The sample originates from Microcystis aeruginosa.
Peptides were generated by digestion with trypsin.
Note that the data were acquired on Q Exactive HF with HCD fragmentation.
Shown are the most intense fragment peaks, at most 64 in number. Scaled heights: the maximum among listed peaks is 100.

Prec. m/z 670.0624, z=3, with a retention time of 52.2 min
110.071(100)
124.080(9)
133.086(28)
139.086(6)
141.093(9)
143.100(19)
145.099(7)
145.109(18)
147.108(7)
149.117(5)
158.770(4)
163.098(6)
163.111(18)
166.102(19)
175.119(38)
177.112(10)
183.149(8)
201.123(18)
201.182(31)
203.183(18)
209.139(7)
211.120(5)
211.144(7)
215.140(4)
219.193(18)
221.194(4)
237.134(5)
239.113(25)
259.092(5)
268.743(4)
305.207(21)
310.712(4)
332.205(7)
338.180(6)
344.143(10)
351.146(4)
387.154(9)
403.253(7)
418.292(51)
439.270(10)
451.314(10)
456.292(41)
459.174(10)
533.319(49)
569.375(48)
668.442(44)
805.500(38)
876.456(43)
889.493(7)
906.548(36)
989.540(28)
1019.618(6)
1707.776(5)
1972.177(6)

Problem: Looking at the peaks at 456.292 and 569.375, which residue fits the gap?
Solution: Gap of 113.083 observed, consistent with residue mass 113.084 for leucine or isoleucine (L/I).

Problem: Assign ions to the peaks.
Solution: 175.119 y1, 456.292 y4, 569.375 y5, 668.442 y6, 805.500 y7, 403.253 y7²⁺, 906.548 y8, 418.292 b1, 533.319 b2, 876.456 b5, 989.540 b6, 439.270 y4-NH3, 183.149 internal-LP-CO, 209.139 internal-HV-CO, 211.120 internal-TH-CO, 211.144 internal-LP, 215.140 internal-IT, 237.134 internal-HV, 239.113 internal-TH, 338.180 internal-THV, 344.143 internal-N[+0.9840]ID, 110.071 H immonium

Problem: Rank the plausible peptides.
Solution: {"[+304.2054]-IN[+0.9840]IDDLITHVLPLAR": "99%"}